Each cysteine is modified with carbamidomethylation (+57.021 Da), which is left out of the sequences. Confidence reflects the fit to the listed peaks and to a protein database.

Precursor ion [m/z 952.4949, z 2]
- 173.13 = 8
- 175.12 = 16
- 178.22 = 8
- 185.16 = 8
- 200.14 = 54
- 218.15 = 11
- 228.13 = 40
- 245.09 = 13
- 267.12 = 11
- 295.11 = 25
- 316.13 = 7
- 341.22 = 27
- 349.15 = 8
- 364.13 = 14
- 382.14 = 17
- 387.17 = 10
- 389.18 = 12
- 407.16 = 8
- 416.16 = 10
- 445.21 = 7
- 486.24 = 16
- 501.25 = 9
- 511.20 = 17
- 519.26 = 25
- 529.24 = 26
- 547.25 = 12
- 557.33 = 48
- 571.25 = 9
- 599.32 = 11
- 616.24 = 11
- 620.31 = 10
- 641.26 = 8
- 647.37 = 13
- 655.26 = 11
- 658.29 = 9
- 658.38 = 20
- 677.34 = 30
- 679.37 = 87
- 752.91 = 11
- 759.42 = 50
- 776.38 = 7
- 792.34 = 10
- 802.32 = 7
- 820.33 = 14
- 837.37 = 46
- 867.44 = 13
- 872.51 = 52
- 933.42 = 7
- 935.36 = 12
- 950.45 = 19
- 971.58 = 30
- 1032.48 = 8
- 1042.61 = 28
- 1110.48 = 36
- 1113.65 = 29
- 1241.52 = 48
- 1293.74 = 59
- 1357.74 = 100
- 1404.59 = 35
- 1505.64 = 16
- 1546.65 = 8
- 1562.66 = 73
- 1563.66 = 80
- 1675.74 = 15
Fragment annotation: 218.15 -> y2+, 557.33 -> y5+, 658.38 -> y6+, 759.42 -> y7+, 872.51 -> y8+, 971.58 -> y9+, 1042.61 -> y10+, 1113.65 -> y11+, 1357.74 -> y13+, 679.37 -> y13++, 752.91 -> y14++, 867.44 -> y17++, 228.13 -> b3+, 547.25 -> b6+, 933.42 -> b10+, 1032.48 -> b11+, 1293.74 -> y13-CH4SO+, 647.37 -> y13-CH4SO++, 529.24 -> b6-H2O+, 200.14 -> a3+, 519.26 -> a6+, 245.09 -> PM(+15.99) internal, 316.13 -> PM(+15.99)A internal, 387.17 -> PM(+15.99)AA internal, 389.18 -> M(+15.99)AAV internal, 486.24 -> PM(+15.99)AAV internal, 599.32 -> PM(+15.99)AAVI internal
Candidate sequences: {"GIGN(+0.98)GFPM(+15.99)AAVITTPEIAK": "75%", "GIGN(+0.98)GFP(+15.99)MAAVITTPEIAK": "20%"}
The doubt is over which residue is modified.
Protein match: Alanine--glyoxylate aminotransferase 2, mitochondrial (AGXT2, Q9BYV1); Residues: 351-369; Observed mass: 1902.975 Da

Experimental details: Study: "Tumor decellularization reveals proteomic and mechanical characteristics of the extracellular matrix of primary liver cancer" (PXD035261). Material from Homo sapiens was analysed. Protease for the digest: trypsin. The measurements used Orbitrap Fusion Lumos as the mass spectrometer and HCD for fragmentation.